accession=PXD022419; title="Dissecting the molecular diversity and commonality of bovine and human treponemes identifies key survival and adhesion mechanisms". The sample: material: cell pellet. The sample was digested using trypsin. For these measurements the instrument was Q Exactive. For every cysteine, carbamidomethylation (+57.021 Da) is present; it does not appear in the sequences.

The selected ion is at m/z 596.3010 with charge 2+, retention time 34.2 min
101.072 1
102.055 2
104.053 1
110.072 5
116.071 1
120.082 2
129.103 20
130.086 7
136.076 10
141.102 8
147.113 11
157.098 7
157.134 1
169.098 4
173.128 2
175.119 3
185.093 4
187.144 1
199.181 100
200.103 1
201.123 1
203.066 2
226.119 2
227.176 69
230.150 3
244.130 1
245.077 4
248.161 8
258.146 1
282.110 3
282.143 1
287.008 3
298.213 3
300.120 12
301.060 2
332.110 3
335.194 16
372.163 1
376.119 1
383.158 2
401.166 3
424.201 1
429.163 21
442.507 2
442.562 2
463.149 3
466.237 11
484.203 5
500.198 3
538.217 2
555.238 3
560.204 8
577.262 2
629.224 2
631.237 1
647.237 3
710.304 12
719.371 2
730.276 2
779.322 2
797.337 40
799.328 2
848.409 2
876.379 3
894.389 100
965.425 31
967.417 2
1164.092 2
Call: ILAPSDEMSTK (confidence 0.99)
Molecular formula: C50H86N12O19S | Mass error: +1.8 ppm | Matched intensity: 87% | Backbone bonds with an ion: 8 of 10 | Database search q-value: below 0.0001 | Source protein: Transketolase family protein (FUT82_14180, A0AAE6IVD1) | Order not shown by the fragments: D6-E7
Peak identities: [(147.113, "y1"), (248.161, "y2"), (335.194, "y3"), (466.237, "y4"), (710.304, "y6"), (797.337, "y7"), (894.389, "y8"), (965.425, "y9"), (227.176, "b2"), (298.213, "b3"), (129.103, "y1-H2O"), (130.086, "y1-NH3"), (230.150, "y2-H2O"), (577.262, "y5-H2O"), (779.322, "y7-H2O"), (876.379, "y8-H2O"), (199.181, "a2"), (141.102, "int. AP-CO"), (157.098, "int. PS-CO"), (169.098, "int. AP"), (185.093, "int. PS"), (203.066, "int. SD"), (245.077, "int. DE"), (282.110, "int. PSD-H2O"), (300.120, "int. PSD"), (332.110, "int. SDE"), (376.119, "int. DEM"), (429.163, "int. PSDE"), (463.149, "int. SDEM"), (560.204, "int. PSDEM"), (647.237, "int. PSDEMS"), (102.055, "E immonium"), (104.053, "M immonium")]